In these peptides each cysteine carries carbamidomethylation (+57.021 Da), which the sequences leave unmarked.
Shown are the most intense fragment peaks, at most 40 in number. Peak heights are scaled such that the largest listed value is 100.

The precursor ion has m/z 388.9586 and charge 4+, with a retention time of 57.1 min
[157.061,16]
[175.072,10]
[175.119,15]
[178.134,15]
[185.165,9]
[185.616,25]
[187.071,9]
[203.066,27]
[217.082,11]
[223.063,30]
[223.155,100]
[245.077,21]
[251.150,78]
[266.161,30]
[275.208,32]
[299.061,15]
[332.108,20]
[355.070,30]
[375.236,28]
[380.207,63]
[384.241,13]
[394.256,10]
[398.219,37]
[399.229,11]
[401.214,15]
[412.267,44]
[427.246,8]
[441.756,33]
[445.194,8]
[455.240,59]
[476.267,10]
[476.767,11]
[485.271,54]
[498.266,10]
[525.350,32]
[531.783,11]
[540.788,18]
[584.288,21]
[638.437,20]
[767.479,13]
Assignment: HIFGESDELIHKK
Probability correct: 99%
Mods: none; Formula: C70H109N19O21; Error: +0.5 ppm; Intensity explained: 80%; Cleavages seen: 10 of 12; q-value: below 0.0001; Observed mass: 1551.805 Da
Matched peaks:
* 223.155 = a2+
* 251.150 = b2+
* 380.207 = b3-H2O+
* 455.240 = b4+
* 485.271 = y8++
* 412.267 = y3+
* 398.219 = b3+
* 441.756 = y7++
* 275.208 = y2+
* 525.350 = y4+
* 266.161 = int(HK)
* 375.236 = y6-H2O++
* 203.066 = int(SD)
* 245.077 = int(DE)
* 584.288 = b5+
* 332.108 = int(ESD)
* 638.437 = y5+
* 540.788 = y9-H2O++
* 767.479 = y6+
* 384.241 = y6++
* 476.767 = y8-H2O++ iso1
* 217.082 = int(ES)
* 175.072 = int(SD-CO)
* 476.267 = y8-H2O++
* 394.256 = y3-H2O+
* 187.071 = int(GE)
* 427.246 = a4+
* 445.194 = int(SDEL)

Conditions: This one is from Aquifex aeolicus. The sample: strain: VF5; material: cells; medium: SME mineral medium with H2/CO2 and thiosulfate; time: late exponential phase; extract: soluble fraction. Cleaved with trypsin. For these measurements the instrument was Q Exactive and fragmentation was done by HCD.